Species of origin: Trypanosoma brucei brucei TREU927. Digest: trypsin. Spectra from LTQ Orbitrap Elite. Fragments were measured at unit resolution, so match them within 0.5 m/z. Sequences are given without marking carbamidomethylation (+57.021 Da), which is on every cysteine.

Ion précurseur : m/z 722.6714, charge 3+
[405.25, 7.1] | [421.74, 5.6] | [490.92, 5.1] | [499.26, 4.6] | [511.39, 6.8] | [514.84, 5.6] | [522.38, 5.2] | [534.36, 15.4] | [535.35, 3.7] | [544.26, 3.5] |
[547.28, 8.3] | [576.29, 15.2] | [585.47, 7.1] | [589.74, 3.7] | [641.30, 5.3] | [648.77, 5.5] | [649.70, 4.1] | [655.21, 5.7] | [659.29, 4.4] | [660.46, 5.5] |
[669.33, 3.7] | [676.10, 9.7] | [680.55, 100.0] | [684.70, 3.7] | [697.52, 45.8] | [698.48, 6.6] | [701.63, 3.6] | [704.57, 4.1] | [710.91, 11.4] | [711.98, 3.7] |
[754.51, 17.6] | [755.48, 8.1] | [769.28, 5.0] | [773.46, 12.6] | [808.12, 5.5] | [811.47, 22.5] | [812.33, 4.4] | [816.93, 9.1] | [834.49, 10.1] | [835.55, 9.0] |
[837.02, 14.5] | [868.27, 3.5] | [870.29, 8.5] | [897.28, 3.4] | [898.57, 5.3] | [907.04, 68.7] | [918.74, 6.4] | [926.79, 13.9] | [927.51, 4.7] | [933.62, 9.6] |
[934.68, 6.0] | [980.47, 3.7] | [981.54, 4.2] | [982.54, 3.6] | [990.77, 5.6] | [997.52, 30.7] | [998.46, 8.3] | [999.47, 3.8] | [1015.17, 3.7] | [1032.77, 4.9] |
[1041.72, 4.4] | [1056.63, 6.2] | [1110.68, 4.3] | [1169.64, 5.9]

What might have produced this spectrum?
SVQGTWNPWLWNYETER
Confidence: 0.99

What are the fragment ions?
y3 405.25
y4 534.36
y4 iso1 535.35
b10-H2O 2+ 576.29
b10 2+ 585.47
y10 2+ or y5 697.52
y11 2+ 754.51
b7 773.46
y6 811.47
y6 iso1 812.33
b13 2+ 816.93
y14 2+ 926.79
y7-NH3 980.47
y7 997.52
y7 iso1 998.46
b9 1056.63
y8 1110.68
b10 1169.64

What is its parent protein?
Large ribosomal subunit protein mL43 (Tb04.3I12.430, Q583E5), residues 108 to 124.

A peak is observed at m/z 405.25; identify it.
What appears at m/z 405.25 is y3, namely the last 3 residues (TER), charge 1+.

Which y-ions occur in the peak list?
y3, y4, y6, y7, y8, y11 and y14.